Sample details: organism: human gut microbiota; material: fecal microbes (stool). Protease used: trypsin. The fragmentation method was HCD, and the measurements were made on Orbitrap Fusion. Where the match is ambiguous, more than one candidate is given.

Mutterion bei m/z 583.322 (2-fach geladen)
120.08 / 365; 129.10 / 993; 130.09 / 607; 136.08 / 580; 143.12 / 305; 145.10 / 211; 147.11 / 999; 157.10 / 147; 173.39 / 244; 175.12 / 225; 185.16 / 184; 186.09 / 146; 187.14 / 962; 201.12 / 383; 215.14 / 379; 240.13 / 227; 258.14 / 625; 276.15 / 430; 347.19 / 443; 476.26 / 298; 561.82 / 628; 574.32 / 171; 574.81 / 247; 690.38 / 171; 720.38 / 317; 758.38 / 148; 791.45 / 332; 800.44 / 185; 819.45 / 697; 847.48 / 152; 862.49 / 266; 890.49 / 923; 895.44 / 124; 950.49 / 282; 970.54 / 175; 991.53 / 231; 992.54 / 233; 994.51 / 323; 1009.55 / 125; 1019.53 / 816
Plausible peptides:
1. (carb)-LYRPFVAEK - fairly confident, 90%
Modified residues: carbamylation on the N-terminus; Elemental formula: C55H84N14O14; Theoretical neutral mass: 1164.6291 Da; Explained intensity: 65%; Cleavages seen: 6 of 8; Observed mass: 1164.629 Da
Marked peaks:
120.08 / 365 imm F; 129.10 / 993 a1; 130.09 / 607 y1-NH3; 136.08 / 580 imm Y; 143.12 / 305 unknown; 145.10 / 211 unknown; 147.11 / 999 y1; 157.10 / 147 b1; 173.39 / 244 unknown; 175.12 / 225 unknown; 185.16 / 184 unknown; 186.09 / 146 unknown; 187.14 / 962 unknown; 201.12 / 383 unknown; 215.14 / 379 unknown; 240.13 / 227 unknown; 258.14 / 625 y2-H2O; 276.15 / 430 y2; 347.19 / 443 y3; 476.26 / 298 b3; 561.82 / 628 unknown; 574.32 / 171 prec-H2O 2+; 574.81 / 247 prec-NH3 2+; 690.38 / 171 y6; 720.38 / 317 b5; 758.38 / 148 unknown; 791.45 / 332 a6; 800.44 / 185 unknown; 819.45 / 697 b6; 847.48 / 152 unknown; 862.49 / 266 a7; 890.49 / 923 b7; 895.44 / 124 unknown; 950.49 / 282 unknown; 970.54 / 175 unknown; 991.53 / 231 y8-H2O; 992.54 / 233 y8-H2O isotope; 994.51 / 323 unknown; 1009.55 / 125 y8; 1019.53 / 816 b8